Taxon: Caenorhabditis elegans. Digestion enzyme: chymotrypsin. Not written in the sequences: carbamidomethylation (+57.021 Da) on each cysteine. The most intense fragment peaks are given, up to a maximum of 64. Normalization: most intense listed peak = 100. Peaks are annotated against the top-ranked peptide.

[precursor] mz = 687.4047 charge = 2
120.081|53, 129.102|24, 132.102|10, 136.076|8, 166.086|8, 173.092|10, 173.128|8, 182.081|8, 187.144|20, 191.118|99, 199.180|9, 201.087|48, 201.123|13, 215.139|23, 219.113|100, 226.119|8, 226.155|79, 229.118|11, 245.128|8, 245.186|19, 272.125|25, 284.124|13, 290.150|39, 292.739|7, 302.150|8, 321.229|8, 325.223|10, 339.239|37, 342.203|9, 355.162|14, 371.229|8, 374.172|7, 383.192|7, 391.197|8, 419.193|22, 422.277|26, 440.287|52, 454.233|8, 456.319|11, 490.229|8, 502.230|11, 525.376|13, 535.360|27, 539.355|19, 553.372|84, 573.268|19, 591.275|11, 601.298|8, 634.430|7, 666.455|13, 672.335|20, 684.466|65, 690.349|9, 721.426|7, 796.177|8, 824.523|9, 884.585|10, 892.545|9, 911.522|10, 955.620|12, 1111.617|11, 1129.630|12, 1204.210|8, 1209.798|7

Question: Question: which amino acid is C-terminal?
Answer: L/I, leucine or isoleucine.

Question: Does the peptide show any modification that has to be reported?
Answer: No, nothing to report.

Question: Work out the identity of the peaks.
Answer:
y1 +I 132.102
y2 +I 245.186
y6 684.466
y8 +TV 884.585
y9 +A 955.620
b2 +AF 219.113
b3 +A 290.150
b4 +E 419.193
b5 +A 490.229
b6 +T 591.275
b7 +V 690.349
b11 1129.630
y6-H2O 666.455
b6-H2O 573.268
b7-H2O 672.335
b11-H2O 1111.617
a2 191.118
a4 391.197
int(AT) 173.092
int(TV-CO) 173.128
int(IT-CO) 187.144
int(AE) 201.087
int(TV) 201.123
int(IT) 215.139
int(PK) 226.155
int(AEA) 272.125
int(VPK) 325.223
int(PKI) 339.239
int(PKIT) 440.287
int(KITI) 456.319
int(PKITI) 553.372
immonium F 120.081

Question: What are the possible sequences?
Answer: AFAEATVPKITII [firm]

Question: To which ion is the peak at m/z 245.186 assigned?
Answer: The ion observed at m/z 245.186 is y2. It represents the last 2 residues (II), charge 1+.

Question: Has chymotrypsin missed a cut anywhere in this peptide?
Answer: 1 missed, following F2.